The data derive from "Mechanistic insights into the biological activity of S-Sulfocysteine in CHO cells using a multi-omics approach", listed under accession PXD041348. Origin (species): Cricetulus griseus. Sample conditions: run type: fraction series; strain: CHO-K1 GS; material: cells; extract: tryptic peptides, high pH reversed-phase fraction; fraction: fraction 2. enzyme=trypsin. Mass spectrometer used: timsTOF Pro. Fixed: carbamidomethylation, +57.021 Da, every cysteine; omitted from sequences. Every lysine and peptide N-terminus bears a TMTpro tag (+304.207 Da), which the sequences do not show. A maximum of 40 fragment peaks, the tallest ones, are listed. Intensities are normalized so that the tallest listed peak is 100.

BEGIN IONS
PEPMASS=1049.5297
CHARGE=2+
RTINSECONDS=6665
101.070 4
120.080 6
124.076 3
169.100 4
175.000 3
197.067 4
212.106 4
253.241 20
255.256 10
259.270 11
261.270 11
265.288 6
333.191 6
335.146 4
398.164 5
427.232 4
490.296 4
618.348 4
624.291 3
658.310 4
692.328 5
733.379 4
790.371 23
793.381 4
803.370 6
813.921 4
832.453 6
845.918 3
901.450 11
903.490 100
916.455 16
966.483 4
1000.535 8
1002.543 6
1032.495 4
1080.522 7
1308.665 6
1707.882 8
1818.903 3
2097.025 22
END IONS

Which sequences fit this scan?
QGQDVAPPPNPGDQIFN (secure)

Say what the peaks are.
903.490: b6, 790.371: y7, 1000.535: b7, 1080.522: y10-H2O, 120.080: F immonium, 832.453: b5, 1308.665: b10, 398.164: PGDQ internal, 490.296: b2, 618.348: b3, 101.070: Q immonium, 733.379: b4, 1818.903: b15

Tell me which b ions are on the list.
b2, b3, b4, b5, b6, b7, b10 and b15.

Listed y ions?
y7.

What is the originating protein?
Microtubule-associated protein RP/EB family member 3 (Mapre3, G3GXR7), residues 131 to 147.